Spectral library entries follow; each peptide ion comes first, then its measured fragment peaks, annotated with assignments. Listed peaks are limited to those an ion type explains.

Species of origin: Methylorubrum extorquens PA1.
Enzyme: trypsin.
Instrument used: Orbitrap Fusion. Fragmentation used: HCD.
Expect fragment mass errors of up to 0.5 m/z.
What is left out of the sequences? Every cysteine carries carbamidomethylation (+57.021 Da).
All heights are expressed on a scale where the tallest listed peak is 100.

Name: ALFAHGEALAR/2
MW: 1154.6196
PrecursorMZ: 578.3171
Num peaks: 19
120.18 41 immonium F
175.20 17 y1+
185.18 33 b2+
229.09 8 y2-NH3+
332.16 25 b3+
377.25 100 y7++
412.68 42 y8++
430.44 11 y4+
486.48 64 y9++
540.31 27 b5+
543.11 9 y10++
559.49 12 y5+
569.29 12 p-H2O++
616.38 61 y6+
617.39 13 y6+ iso1
753.40 49 y7+
754.51 20 y7+ iso1
824.58 74 y8+
971.46 27 y9+
Match confidence: 99%